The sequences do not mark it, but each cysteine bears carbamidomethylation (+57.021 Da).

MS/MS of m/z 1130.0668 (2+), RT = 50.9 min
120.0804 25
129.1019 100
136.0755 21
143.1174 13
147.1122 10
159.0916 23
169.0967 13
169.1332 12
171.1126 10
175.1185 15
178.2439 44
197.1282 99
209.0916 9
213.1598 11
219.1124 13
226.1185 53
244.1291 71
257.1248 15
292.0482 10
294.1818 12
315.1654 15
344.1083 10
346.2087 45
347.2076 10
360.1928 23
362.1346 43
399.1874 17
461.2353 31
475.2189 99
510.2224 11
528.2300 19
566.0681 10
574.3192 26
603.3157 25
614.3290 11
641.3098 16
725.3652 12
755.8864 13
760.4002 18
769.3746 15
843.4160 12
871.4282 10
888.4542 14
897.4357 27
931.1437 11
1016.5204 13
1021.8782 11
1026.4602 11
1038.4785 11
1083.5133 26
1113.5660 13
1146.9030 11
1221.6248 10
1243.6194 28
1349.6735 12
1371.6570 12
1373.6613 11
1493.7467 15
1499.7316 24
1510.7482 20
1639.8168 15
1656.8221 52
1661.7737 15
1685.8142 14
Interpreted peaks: y3 346.2087; y4 461.2353; y5 574.3192; y6 760.4002; y7 888.4542; y8 1016.5204; y11 1373.6613; y14 1656.8221; b2 197.1282; b3 360.1928; b4 475.2189; b5 603.3157; b11 1243.6194; b13 1499.7316; b14 1685.8142; b14++ 843.4160; y7-NH3 871.4282; y14-NH3 1639.8168; a2 169.1332; int(DK) 244.1291; int(QQ) 257.1248; int(DKA) 315.1654; int(PSVD) 399.1874; int(PSVDE) 528.2300; int(PSVDEI) 641.3098; Y immonium 136.0755; W immonium 159.0916
Match: (+26)-LGYDKPSVDEIQQWIDKAQ
How sure: 0.80
Other candidates: something else [0.20]
Measured neutral mass: 2258.119 Da

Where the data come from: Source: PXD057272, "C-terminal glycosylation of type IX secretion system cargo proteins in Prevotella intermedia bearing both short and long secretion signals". Sample from Prevotella intermedia ATCC 25611 = DSM 20706. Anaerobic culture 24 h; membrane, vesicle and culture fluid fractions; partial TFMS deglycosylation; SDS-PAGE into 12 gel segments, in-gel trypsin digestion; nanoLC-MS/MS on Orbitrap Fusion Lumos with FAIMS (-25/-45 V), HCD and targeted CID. Experimental condition: strain: ATCC 25611; medium: brain-heart infusion and tryptic soy broth with hemin, vitamin K and cysteine; time: 24 h growth. Cleaved with trypsin. The spectra were recorded on Orbitrap Fusion Lumos.